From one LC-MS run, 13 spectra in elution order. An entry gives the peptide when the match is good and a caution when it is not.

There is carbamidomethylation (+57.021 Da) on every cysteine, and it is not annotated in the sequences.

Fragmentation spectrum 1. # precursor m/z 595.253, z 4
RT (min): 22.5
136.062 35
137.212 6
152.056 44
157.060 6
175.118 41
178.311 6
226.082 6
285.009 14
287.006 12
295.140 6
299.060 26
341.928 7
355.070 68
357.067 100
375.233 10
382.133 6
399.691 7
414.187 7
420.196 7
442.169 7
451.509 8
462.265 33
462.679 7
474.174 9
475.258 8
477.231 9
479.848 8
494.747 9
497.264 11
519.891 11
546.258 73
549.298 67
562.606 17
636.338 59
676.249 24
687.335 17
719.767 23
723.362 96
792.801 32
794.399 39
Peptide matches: {"NRHS[Phospho]PDHPGM[Oxidation]GSSQASSSSSLR": "85%"}
Calculated monoisotopic mass: 2376.9866 Da
What each peak is:
| m/z | ion |
|---|---|
| 723.362 | y7 |
| 549.298 | y5 |
| 636.338 | y6 |
| 175.118 | y1 |
| 794.399 | y8 |
| 462.265 | y4 |
| 792.801 | b14²⁺ |
| 676.249 | b12-H2O²⁺ |
| 719.767 | b13-H2O²⁺ |
| 375.233 | y3 |
| 477.231 | b4-H3PO4 |
| 462.679 | b7²⁺ |

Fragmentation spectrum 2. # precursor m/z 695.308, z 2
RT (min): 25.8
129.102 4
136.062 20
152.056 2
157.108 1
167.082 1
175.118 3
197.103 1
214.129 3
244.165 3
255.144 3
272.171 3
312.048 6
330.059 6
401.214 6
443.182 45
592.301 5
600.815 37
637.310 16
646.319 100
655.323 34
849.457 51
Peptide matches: {"RGCS[Phospho]PPAPAGSPR": "90%"}
Calculated monoisotopic mass: 1388.6020 Da
What each peak is:
| m/z | ion |
|---|---|
| 646.319 | precursor-H3PO4²⁺ |
| 849.457 | y9 |
| 443.182 | b4-H3PO4 |
| 272.171 | y2 |
| 214.129 | b2 |
| 175.118 | y1 |
| 255.144 | y2-NH3 |
| 157.108 | y1-H2O |
| 197.103 | b2-NH3 |

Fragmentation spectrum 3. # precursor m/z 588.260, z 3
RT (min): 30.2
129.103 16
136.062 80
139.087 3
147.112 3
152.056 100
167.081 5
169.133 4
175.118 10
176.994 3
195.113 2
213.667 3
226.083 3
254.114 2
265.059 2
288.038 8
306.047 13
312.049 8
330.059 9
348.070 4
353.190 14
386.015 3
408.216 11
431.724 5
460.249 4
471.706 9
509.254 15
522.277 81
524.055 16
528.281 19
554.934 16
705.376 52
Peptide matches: {"S[Phospho]PSVS[Phospho]PSKQPVSTSSK": "70%", "S[Phospho]PSVSPS[Phospho]KQPVSTSSK": "15%"}
The peaks do not settle the modification site.
What each peak is, taking the likeliest candidate:
| m/z | ion |
|---|---|
| 705.376 | y7 |
| 129.103 | y1-H2O |
| 509.254 | y5 |
| 353.190 | y7²⁺ |
| 408.216 | y8-H2O²⁺ |
| 167.081 | b2-H3PO4 |
| 147.112 | y1 |
| 265.059 | b2 |
| 254.114 | b3-H3PO4 |

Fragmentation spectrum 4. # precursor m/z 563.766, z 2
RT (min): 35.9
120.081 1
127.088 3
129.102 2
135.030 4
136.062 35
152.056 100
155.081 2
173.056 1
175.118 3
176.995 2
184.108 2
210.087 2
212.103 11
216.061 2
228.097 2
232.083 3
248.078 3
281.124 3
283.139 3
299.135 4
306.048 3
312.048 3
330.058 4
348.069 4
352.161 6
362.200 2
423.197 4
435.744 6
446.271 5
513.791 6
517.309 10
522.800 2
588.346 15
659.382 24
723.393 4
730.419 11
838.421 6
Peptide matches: {"ASS[Phospho]AAAAAALSR": "85%", "AS[Phospho]SAAAAAALSR": "10%"}
The peaks do not settle the modification site.
Calculated monoisotopic mass: 1125.5180 Da
What each peak is, taking the likeliest candidate:
| m/z | ion |
|---|---|
| 659.382 | y7 |
| 588.346 | y6 |
| 730.419 | y8 |
| 517.309 | y5 |
| 435.744 | y10-H3PO4²⁺ |
| 446.271 | y4 |
| 299.135 | b4-H3PO4 |
| 175.118 | y1 |
| 228.097 | b3-H3PO4 |

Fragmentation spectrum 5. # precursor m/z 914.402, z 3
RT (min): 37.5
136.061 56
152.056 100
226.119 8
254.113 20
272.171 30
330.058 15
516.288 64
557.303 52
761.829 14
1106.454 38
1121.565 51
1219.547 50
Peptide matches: {"ATAS[Phospho]PRPSSGNIPSSPTASGGGS[Phospho]PTSPR": "15%", "ATAS[Phospho]PRPSSGNIPSS[Phospho]PTASGGGSPTSPR": "10%", "ATAS[Phospho]PRPSSGNIPSSPTAS[Phospho]GGGSPTSPR": "5%"}
The peaks do not settle the modification site.
What each peak is, taking the likeliest candidate:
| m/z | ion |
|---|---|
| 557.303 | y5 |
| 1121.565 | b12-H3PO4 |
| 1219.547 | b12 |
| 1106.454 | b11 |
| 272.171 | y2 |
| 761.829 | y16²⁺ |
| 226.119 | b3-H2O |

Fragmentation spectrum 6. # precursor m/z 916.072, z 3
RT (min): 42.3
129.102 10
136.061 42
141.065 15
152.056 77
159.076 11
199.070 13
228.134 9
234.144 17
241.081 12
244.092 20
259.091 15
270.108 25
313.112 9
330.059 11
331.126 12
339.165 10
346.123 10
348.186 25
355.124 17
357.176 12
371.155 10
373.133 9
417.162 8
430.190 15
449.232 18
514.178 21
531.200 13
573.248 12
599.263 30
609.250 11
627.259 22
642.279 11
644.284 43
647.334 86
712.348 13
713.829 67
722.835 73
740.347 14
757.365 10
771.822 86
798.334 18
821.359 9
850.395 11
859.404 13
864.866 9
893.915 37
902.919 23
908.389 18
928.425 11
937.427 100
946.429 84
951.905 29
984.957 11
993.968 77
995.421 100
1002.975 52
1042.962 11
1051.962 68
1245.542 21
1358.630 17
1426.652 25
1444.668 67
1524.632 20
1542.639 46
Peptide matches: {"ASEENLLSSSSVPSADRDSS[Phospho]PTTNSK": "75%", "ASEENLLSSSSVPSADRDS[Phospho]SPTTNSK": "20%"}
The peaks do not settle the modification site.
What each peak is, taking the likeliest candidate:
| m/z | ion |
|---|---|
| 995.421 | y19²⁺ |
| 647.334 | y6 |
| 771.822 | y14²⁺ |
| 946.429 | y19-H3PO4²⁺ |
| 722.835 | y14-H3PO4²⁺ |
| 1051.962 | y20²⁺ |
| 1444.668 | y14-H3PO4 |
| 1002.975 | y20-H3PO4²⁺ |
| 1542.639 | y14 |
| 644.284 | b6 |
| 951.905 | y18²⁺ |
| 348.186 | y3 |
| 270.108 | b3-H2O |
| 902.919 | y18-H3PO4²⁺ |
| 627.259 | b6-NH3 |
| 514.178 | b5-NH3 |
| 244.092 | int(EN) |
| 1524.632 | y14-H2O |
| 908.389 | y17²⁺ |
| 449.232 | y4 |
| 234.144 | y2 |
| 355.124 | int(EEN-H2O) |
| 141.065 | b2-H2O |
| 259.091 | int(EE) |
| 740.347 | b7-NH3 |
| 531.200 | b5 |
| 859.404 | y17-H3PO4²⁺ |
| 241.081 | int(EE-H2O) |
| 357.176 | int(ENL) |
| 1042.962 | y20-H2O²⁺ |
| 642.279 | int(PSADRD) |
| 159.076 | b2 |
| 757.365 | b7 |
| 129.102 | y1-H2O |
| 371.155 | int(PSAD) |
| 346.123 | int(SEE) |
| 339.165 | int(ENL-H2O) |
| 373.133 | int(EEN) |
| 864.866 | y16²⁺ |
| 228.134 | int(NL) |
| 821.359 | y15²⁺ |
| 417.162 | b4 |

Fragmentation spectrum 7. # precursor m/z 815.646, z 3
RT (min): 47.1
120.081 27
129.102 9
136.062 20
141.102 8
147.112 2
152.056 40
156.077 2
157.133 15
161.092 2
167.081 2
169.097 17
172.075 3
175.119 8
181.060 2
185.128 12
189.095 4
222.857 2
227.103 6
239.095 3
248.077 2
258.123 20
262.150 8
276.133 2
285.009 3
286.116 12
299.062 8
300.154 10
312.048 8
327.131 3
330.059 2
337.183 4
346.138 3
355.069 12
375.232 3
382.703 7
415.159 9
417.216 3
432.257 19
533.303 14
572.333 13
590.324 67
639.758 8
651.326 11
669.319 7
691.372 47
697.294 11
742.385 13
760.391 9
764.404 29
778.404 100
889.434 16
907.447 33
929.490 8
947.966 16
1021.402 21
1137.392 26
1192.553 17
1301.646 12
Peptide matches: {"LADMEHSS[Phospho]GESS[Phospho]FESTGTGLSR": "25%", "LADMEHS[Phospho]SGESS[Phospho]FESTGTGLSR": "25%", "LADMEHSS[Phospho]GES[Phospho]SFESTGTGLSR": "20%", "LADMEHS[Phospho]SGES[Phospho]SFESTGTGLSR": "20%"}
The peaks do not settle the modification site.
What each peak is, taking the likeliest candidate:
| m/z | ion |
|---|---|
| 778.404 | y8 |
| 590.324 | y6 |
| 691.372 | y7 |
| 907.447 | y9 |
| 120.081 | imm. F |
| 1137.392 | b10 |
| 432.257 | y4 |
| 889.434 | y9-H2O |
| 157.133 | a2 |
| 533.303 | y5 |
| 185.128 | b2 |
| 697.294 | b6 |
| 300.154 | b3 |
| 760.391 | y8-H2O |
| 175.119 | y1 |
| 262.150 | y2 |
| 337.183 | y7-H2O²⁺ |
| 375.232 | y3 |

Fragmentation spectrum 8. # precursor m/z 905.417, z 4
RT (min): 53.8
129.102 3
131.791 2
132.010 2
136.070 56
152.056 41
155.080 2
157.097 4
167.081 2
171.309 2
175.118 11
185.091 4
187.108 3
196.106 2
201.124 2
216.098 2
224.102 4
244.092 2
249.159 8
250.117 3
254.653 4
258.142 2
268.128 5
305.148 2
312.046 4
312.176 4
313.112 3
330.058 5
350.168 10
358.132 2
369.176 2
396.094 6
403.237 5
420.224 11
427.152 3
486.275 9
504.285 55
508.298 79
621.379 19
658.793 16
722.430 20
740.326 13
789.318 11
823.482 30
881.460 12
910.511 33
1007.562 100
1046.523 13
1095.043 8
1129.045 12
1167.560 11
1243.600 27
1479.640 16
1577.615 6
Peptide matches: {"AGDNSQSVYIPMS[Phospho]PGAHHFDSLGYPSTTLPVHR": "85%"}
Calculated monoisotopic mass: 3617.6399 Da
What each peak is:
| m/z | ion |
|---|---|
| 1007.562 | y9 |
| 508.298 | y4 |
| 504.285 | y9²⁺ |
| 910.511 | y8 |
| 823.482 | y7 |
| 1243.600 | y23-H3PO4²⁺ |
| 722.430 | y6 |
| 621.379 | y5 |
| 1046.523 | y19²⁺ |
| 175.118 | y1 |
| 350.168 | int(SVY) |
| 1095.043 | y20²⁺ |
| 403.237 | y7-H2O²⁺ |
| 185.091 | int(PS) |
| 157.097 | int(PS-CO) |
| 254.653 | y4²⁺ |
| 312.176 | y2 |
| 427.152 | b5-H2O |
| 187.108 | int(SV) |
| 201.124 | int(SL) |
| 167.081 | int(PS-H2O) |
| 244.092 | b3 |
| 358.132 | b4 |
| 216.098 | a3 |
| 155.080 | int(PG) |
| 258.142 | int(SLG) |

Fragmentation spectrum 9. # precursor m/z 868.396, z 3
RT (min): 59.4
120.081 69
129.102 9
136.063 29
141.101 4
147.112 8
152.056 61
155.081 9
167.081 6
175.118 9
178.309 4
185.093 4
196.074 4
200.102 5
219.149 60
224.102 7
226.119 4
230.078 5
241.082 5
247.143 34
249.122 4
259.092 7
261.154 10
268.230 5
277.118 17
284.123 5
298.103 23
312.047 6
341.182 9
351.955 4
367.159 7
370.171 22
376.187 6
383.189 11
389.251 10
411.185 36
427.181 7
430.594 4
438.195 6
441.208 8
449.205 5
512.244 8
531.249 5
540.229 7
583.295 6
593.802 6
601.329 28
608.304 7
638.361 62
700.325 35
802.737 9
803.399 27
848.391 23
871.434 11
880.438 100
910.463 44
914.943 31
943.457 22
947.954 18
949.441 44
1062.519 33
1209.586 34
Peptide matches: {"VFEEATS[Phospho]PGPDLAFLTSCPDKNK": "98%"}
Calculated monoisotopic mass: 2602.1662 Da
What each peak is:
| m/z | ion |
|---|---|
| 880.438 | y16²⁺ |
| 120.081 | imm. F |
| 219.149 | a2 |
| 949.441 | y8 |
| 247.143 | b2 |
| 1209.586 | y10 |
| 1062.519 | y9 |
| 914.943 | y17-H3PO4²⁺ |
| 601.329 | y5 |
| 803.399 | y14²⁺ |
| 848.391 | y7 |
| 277.118 | int(FE) |
| 383.189 | int(GPDL) |
| 871.434 | y16-H2O²⁺ |
| 261.154 | y2 |
| 389.251 | y3 |
| 341.182 | int(PDK) |
| 155.081 | int(PG) |
| 129.102 | y1-H2O |
| 147.112 | y1 |
| 367.159 | int(PGPD) |
| 259.092 | int(EE) |
| 376.187 | b3 |
| 241.082 | int(EE-H2O) |
| 249.122 | int(FE-CO) |

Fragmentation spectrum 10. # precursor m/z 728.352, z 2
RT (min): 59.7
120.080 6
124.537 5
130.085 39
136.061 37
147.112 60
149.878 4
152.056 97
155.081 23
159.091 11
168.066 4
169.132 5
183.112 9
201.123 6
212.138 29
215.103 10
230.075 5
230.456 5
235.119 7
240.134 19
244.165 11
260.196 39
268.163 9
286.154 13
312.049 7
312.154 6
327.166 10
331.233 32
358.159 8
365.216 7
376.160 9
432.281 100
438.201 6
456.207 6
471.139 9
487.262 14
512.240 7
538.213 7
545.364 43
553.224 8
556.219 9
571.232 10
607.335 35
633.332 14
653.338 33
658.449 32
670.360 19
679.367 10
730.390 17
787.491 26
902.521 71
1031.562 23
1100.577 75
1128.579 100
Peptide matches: {"GSIS[Phospho]EDELITAIK": "99%"}
Calculated monoisotopic mass: 1454.6906 Da
What each peak is:
| m/z | ion |
|---|---|
| 432.281 | y4 |
| 1100.577 | y10-H3PO4 |
| 902.521 | y8 |
| 147.112 | y1 |
| 545.364 | y5 |
| 130.085 | y1-NH3 |
| 260.196 | y2 |
| 607.335 | y11-H3PO4²⁺ |
| 658.449 | y6 |
| 331.233 | y3 |
| 787.491 | y7 |
| 1031.562 | y9 |
| 240.134 | b3-H2O |
| 679.367 | precursor-H3PO4²⁺ |
| 571.232 | b6-H3PO4 |
| 327.166 | b4-H3PO4 |
| 183.112 | int(SI-H2O) |
| 358.159 | int(DEL) |
| 456.207 | b5-H3PO4 |
| 201.123 | int(SI) |

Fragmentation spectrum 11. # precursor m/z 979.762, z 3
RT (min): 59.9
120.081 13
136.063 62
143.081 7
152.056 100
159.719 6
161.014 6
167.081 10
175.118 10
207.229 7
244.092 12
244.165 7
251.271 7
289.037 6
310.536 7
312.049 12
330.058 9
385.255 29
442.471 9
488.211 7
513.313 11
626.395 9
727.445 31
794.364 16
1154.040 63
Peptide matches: {"AAQDFFSTCRS[Phospho]PEACCELTLQPLR": "65%", "AAQDFFS[Phospho]TCRSPEACCELTLQPLR": "15%", "AAQDFFST[Phospho]CRSPEACCELTLQPLR": "5%"}
The peaks do not settle the modification site.
What each peak is, taking the likeliest candidate:
| m/z | ion |
|---|---|
| 1154.040 | y19-H3PO4²⁺ |
| 727.445 | y6 |
| 385.255 | y3 |
| 120.081 | imm. F |
| 513.313 | y4 |
| 175.118 | y1 |
| 626.395 | y5 |
| 143.081 | b2 |

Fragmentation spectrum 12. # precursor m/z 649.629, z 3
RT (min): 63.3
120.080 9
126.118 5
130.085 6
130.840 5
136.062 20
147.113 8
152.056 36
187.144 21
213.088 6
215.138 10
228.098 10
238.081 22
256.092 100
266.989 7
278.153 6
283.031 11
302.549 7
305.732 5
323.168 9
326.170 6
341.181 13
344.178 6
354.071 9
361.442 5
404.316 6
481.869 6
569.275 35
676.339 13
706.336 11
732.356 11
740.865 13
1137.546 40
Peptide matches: {"S[Phospho]DALETLGFLNHYQMK": "99%"}
Calculated monoisotopic mass: 1945.8645 Da
What each peak is:
| m/z | ion |
|---|---|
| 256.092 | b3-H3PO4 |
| 1137.546 | y9 |
| 569.275 | y4 |
| 187.144 | int(TL-CO) |
| 740.865 | y12²⁺ |
| 676.339 | y11²⁺ |
| 283.031 | b2 |
| 706.336 | y5 |
| 732.356 | y12-NH3²⁺ |
| 215.138 | int(TL) |
| 354.071 | b3 |
| 120.080 | imm. F |
| 147.113 | y1 |
| 278.153 | y2 |
| 130.085 | y1-NH3 |
| 326.170 | int(LET-H2O) |
| 344.178 | int(LET) |

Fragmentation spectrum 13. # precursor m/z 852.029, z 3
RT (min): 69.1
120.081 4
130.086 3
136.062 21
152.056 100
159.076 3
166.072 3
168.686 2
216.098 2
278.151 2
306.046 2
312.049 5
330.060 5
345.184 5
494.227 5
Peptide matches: {"ASSQVLSES[Phospho]PSQDSLDAFMSEMK": "25%", "ASSQVLSESPSQDS[Phospho]LDAFMSEMK": "10%", "ASS[Phospho]QVLSESPSQDSLDAFMSEMK": "5%", "ASSQVLSESPS[Phospho]QDSLDAFMSEMK": "5%"}
The peaks do not settle the modification site.
What each peak is, taking the likeliest candidate:
| m/z | ion |
|---|---|
| 494.227 | y4 |
| 120.081 | imm. F |
| 159.076 | b2 |
| 130.086 | y1-NH3 |
| 278.151 | y2 |

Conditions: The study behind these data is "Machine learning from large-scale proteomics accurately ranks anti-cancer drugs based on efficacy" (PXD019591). Organism of origin: Homo sapiens. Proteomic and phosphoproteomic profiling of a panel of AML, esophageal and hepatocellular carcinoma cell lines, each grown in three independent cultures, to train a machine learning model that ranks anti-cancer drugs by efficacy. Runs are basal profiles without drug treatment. Conditions of this sample: material: cancer cell line. The proteins were cleaved with trypsin. Source instrument: Q Exactive Plus.